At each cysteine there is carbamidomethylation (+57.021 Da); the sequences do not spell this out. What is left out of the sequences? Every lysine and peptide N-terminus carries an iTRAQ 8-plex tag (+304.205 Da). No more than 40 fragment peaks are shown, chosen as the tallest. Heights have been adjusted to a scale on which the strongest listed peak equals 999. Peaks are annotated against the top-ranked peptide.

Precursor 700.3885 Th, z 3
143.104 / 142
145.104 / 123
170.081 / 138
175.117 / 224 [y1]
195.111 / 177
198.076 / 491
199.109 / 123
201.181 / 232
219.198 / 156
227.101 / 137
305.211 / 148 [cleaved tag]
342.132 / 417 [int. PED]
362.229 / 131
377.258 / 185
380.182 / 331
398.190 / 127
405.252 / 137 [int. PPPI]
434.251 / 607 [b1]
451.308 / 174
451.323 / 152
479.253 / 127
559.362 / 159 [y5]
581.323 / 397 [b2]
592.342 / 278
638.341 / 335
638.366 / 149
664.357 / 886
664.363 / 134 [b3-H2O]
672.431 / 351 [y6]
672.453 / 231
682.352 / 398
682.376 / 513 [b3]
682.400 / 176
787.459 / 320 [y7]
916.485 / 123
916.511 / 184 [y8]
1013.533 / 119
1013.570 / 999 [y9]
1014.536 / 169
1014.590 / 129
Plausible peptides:
1. EFTPPPIPEDLSIAIR (confidence 99%)
Calculated mass: 2098.1617 Da | Mass error: -8.6 ppm | Observed mass: 2098.144 Da | Order not shown by the fragments: P4-I7, S12-I15

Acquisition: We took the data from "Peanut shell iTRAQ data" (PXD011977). This one is from Arachis hypogaea. The sample: run type: fraction series; material: shell; extract: high-pH reversed-phase peptide fraction; itraq channels: mixed treatment conditions. The peptides come from proteins digested with trypsin. Data acquired on TripleTOF 5600.